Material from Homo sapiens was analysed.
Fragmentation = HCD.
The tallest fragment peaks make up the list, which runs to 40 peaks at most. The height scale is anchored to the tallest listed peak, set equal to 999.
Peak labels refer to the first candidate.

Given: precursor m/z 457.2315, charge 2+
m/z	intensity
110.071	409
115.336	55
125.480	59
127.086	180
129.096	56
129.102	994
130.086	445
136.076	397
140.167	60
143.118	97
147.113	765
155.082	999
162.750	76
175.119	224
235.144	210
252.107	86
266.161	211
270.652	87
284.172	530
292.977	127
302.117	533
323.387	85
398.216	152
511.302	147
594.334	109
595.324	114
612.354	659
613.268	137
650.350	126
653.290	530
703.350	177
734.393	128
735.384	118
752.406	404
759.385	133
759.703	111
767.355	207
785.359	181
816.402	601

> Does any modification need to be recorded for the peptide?
Yes, report oxidation on M3.

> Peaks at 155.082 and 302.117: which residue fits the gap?
It works out to 147.035, which fits methionine (M) with oxidation (residue mass 147.035).

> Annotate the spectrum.
110.071: imm H
127.086: a2
129.102: y1-H2O
130.086: y1-NH3
147.113: y1
155.082: b2
252.107: int(NH)
266.161: y2-H2O
284.172: y2
302.117: b3
398.216: y3
511.302: y4
594.334: y5-H2O
595.324: y5-NH3
612.354: y5
613.268: b6-NH3
703.350: b7-CH4SO
752.406: y7-CH4SO
759.385: y6
767.355: b7
816.402: y7

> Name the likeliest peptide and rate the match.
PGM[Oxidation]TLNHK (confidence 0.99)